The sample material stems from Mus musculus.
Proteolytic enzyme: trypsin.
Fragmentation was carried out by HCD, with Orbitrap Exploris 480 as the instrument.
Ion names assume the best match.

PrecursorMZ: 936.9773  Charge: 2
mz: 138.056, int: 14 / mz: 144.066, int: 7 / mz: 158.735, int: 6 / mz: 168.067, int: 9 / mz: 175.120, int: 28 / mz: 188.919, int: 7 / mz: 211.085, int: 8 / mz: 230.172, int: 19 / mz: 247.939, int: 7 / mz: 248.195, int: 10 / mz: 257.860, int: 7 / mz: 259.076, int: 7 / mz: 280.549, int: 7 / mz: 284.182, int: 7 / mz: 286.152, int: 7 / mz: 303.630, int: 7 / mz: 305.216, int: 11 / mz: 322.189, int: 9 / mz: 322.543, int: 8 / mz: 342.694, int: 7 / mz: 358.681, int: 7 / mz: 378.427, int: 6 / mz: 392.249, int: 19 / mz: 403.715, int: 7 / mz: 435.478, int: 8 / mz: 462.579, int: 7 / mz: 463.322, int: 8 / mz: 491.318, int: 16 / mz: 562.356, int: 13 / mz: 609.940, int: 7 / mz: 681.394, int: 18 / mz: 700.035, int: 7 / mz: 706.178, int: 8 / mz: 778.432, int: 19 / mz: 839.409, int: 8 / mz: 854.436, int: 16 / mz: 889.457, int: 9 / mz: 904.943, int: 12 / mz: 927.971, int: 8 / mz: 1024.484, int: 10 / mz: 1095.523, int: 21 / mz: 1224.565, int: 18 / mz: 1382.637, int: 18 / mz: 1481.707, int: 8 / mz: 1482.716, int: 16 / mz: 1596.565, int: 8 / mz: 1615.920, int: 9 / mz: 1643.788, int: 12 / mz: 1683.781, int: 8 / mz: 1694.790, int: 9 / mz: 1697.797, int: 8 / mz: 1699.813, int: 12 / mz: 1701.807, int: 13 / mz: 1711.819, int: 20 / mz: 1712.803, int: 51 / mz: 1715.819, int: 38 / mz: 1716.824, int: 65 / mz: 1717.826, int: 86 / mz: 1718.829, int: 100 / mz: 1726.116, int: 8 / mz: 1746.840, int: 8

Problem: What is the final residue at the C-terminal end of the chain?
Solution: Arginine, i.e. R.

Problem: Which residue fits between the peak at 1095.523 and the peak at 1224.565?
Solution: Spacing 129.042 -> glutamate (E), residue mass 129.043.

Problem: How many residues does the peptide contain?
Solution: Length: 16 residues.

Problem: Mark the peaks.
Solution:
ion	m/z
y_1 +R	175.120
y_8	839.409
y_10 +GQ	1024.484
y_11 +A	1095.523
y_12 +E	1224.565
y_14 +AS	1382.637
y_15 +V	1481.707
b_1 +[TMTpro]-S	392.249
b_2 +V	491.318
b_3 +A	562.356
b_5 +SE	778.432
y_2-NH3	286.152
a_2	463.322
parent-H2O(2+)	927.971
intact tag	305.216

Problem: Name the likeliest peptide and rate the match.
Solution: [TMTpro]-SVASEAGQGGTSSFQR
Confidence: confident
Could also be: none

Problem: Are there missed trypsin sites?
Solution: No.

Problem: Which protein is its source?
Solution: Elongator complex protein 4 (Elp4, Q9ER73), residues 16 to 31.